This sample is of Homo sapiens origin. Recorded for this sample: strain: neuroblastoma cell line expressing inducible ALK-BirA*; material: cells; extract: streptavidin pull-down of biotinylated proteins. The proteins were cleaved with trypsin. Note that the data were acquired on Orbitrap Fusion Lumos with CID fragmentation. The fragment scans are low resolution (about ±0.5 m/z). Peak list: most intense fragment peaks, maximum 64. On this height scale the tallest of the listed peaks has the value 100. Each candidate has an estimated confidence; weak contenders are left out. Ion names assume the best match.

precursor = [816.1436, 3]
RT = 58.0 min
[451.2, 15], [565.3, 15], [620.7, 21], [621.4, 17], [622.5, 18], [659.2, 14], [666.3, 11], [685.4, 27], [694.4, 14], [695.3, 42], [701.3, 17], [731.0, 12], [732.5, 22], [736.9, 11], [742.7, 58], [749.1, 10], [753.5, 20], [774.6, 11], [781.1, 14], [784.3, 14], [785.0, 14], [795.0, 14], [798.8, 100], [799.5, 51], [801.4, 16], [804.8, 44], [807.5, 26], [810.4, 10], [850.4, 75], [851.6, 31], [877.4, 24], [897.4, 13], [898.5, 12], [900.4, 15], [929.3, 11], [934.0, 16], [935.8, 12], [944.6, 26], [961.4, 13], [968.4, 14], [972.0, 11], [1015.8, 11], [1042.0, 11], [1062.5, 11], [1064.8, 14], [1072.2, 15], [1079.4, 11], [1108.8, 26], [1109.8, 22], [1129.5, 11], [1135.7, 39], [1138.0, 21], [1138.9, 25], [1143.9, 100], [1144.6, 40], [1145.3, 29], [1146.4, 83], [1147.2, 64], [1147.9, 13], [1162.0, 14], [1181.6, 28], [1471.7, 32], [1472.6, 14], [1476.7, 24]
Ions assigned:
451.2: y1+
565.3: b2+
666.3: y3+ or a3+
685.4: b6++
694.4: b3+
742.7: b7++
753.5: y4+
798.8: b8++
810.4: precursor-H2O+++
850.4: y5+
851.6: y5+ 13C
877.4: y10++
Match: [TMTpro]-LFENK[TMTpro]ENLPSSQK[TMTpro]
Certainty: high
Not ruled out: none found
Elemental formula: C91[13C]21H183N21[15N]6O32; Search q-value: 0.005; Protein match: NEDD4-binding protein 1 (N4BP1, O75113); Position in protein: 140-152; Measured neutral mass: 2445.409 Da; Stretches of unproven order: L1-F2, N4-E6, S10-Q12